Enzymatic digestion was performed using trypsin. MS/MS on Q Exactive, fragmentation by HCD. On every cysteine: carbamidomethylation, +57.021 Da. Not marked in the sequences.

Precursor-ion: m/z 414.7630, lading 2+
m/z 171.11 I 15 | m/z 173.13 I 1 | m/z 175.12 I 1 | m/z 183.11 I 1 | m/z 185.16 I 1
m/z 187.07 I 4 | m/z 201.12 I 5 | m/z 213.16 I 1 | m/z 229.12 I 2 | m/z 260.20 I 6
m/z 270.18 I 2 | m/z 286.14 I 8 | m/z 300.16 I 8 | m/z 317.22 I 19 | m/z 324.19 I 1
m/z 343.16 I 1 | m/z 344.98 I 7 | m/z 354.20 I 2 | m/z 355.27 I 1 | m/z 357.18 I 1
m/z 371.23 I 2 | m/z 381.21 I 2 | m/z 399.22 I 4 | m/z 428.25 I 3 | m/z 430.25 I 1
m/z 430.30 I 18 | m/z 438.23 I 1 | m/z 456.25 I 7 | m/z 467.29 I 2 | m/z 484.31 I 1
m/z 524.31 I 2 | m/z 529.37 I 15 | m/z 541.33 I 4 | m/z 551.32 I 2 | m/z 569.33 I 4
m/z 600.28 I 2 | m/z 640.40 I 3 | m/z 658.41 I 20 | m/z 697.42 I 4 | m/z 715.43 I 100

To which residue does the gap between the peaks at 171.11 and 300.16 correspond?
Gap of 129.05 observed, consistent with residue mass 129.04 for glutamate (E).

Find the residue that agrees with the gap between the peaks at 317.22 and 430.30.
The step is 113.08; leucine or isoleucine (L/I) has residue mass 113.08 and matches it.

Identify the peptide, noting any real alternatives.
LGEVLGLK
How sure: confident, 99%

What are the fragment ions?
171.11: b2
185.16: int VL-CO
187.07: int GE
201.12: int EV-CO
213.16: int VL
229.12: int EV
260.20: y2
270.18: int VLG
286.14: int GEV
300.16: b3
317.22: y3
371.23: a4
381.21: b4-H2O
399.22: b4
430.30: y4
529.37: y5
541.33: a6
551.32: b6-H2O
569.33: b6
640.40: y6-H2O
658.41: y6
697.42: y7-H2O
715.43: y7